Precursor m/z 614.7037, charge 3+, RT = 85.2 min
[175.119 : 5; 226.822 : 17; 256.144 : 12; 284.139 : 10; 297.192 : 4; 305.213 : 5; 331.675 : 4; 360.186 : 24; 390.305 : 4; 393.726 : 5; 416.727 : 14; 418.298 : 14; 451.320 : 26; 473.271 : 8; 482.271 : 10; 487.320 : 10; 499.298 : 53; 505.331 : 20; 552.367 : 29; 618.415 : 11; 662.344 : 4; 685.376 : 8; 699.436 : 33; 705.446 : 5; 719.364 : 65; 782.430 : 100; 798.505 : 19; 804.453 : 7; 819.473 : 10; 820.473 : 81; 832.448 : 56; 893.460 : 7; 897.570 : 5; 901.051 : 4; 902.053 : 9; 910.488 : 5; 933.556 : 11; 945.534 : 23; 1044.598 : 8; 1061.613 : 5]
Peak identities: y1 +K[TMTpro] = 451.320; y2 +T = 552.367; y3 +F = 699.436; y4 +V = 798.505; y5 +V = 897.570; b4 = 662.344; b5 +G = 719.364; b6 +L = 832.448; b7 +L = 945.534; b8 +V = 1044.598; b2-H2O = 473.271; a6 = 804.453; whole tag = 305.213
Candidate peptides:
1. [TMTpro]-ADGNGLLVVFTK[TMTpro] (confidence 99%)
Molecular formula: C72[13C]14H142N16[15N]4O23 | Monoisotopic mass: 1841.0908 Da | Mass error: -0.8 ppm | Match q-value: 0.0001 | Source protein: Uncharacterized protein (Bd3499, Q6MHP1) | Location: 46-57 | Species: Bdellovibrio bacteriovorus
Probably co-isolated: [TMTpro]-LSLSDLQPWPAGVR (3+), giving y1 = 175.119; y5 = 499.298; b2 = 505.331; b3 = 618.415; y6 = 685.376; b4 = 705.446; y7 = 782.430; b5 = 820.473; y8 = 910.488; b6 = 933.556; b7 = 1061.613

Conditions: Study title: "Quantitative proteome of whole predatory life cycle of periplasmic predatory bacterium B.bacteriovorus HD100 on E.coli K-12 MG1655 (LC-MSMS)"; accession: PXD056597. The biological material was derived from Bdellovibrio bacteriovorus HD100. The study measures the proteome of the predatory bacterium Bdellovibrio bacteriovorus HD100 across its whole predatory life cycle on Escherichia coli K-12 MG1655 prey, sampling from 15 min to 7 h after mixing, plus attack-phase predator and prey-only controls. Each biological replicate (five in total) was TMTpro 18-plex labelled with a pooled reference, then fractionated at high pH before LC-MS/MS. Recorded for this sample: strain: HD100 and K-12 MG1655; material: cell pellet; genotype: wild type; medium: Ca/HEPES buffer. The proteins had been digested by trypsin. Note that the instrument was Orbitrap Fusion Lumos.